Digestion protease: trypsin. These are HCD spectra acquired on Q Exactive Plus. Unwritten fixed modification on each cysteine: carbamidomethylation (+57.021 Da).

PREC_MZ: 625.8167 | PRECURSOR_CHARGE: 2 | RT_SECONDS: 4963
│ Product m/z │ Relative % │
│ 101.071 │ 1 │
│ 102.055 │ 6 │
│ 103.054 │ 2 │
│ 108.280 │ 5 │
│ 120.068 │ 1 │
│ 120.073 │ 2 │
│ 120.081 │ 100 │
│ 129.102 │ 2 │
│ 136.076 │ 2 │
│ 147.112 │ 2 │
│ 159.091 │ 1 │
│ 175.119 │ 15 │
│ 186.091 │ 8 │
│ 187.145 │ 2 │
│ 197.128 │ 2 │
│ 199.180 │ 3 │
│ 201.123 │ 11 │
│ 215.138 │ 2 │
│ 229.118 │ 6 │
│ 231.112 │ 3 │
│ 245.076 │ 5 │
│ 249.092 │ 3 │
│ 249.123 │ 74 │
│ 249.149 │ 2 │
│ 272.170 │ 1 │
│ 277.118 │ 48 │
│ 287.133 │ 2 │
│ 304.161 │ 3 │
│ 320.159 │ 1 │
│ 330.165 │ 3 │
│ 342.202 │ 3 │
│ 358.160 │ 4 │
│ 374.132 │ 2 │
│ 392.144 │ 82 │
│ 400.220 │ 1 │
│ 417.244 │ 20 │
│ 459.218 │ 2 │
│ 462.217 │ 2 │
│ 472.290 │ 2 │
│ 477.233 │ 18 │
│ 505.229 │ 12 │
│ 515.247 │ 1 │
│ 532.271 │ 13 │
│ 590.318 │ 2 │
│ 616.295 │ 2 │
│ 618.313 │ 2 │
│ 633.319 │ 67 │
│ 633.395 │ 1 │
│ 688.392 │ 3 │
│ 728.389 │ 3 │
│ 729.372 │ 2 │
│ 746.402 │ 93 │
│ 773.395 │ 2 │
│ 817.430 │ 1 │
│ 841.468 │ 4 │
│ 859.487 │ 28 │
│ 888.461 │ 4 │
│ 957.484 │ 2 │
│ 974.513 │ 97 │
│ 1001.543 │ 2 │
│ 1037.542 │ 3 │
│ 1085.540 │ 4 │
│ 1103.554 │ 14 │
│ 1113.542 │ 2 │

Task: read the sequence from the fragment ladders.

The precursor ion (m/z 625.8167, charge 2+) has a neutral mass of 1249.619 Da.

From the C-terminus, the y series, with water plus one proton (19.018) as its origin:
y1 175.119: +156.101 = R
y2 304.161: +129.042 = E
y3 417.244: +113.083 = L/I
y4 532.271: +115.027 = D
y5 633.319: +101.048 = T
y6 746.402: +113.083 = L/I
y7 859.487: +113.085 = L/I
y8 974.513: +115.026 = D
y9 1103.554: +129.041 = E
Delta (MH+ - last y): 147.07 = F

Reading from the N-terminal end, the b series starts at a proton (1.007):
b2 277.118: +276.111 = a gap consistent with E + F
b3 392.144: +115.026 = D
b4 505.229: +113.085 = L/I
b5 618.313: +113.084 = L/I

It matches FEDIITDLER, which is 1249.619 Da by calculation. The steps do not tell L from I, so the letters chosen there are not shown by the ladders.

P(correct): 99%
Peak assignments:
E immonium: 102.055
F immonium: 120.081
y1: 175.119
int. IT-CO: 187.145
int. IT-H2O: 197.128
int. DI-CO: 201.123
int. IT: 215.138
int. DI: 229.118
int. ED: 245.076
a2: 249.123
b2: 277.118
y2-NH3: 287.133
y2: 304.161
int. ITD: 330.165
int. DII: 342.202
int. EDI: 358.160
b3-H2O: 374.132
b3: 392.144
y3-NH3: 400.220
y3: 417.244
a4: 477.233
b4: 505.229
y4-NH3: 515.247
y4: 532.271
a5: 590.318
y5-NH3: 616.295
b5: 618.313
y5: 633.319
y6-H2O: 728.389
y6-NH3: 729.372
y6: 746.402
y7-H2O: 841.468
y7: 859.487
y8-NH3: 957.484
y8: 974.513
y9-H2O: 1085.540
y9: 1103.554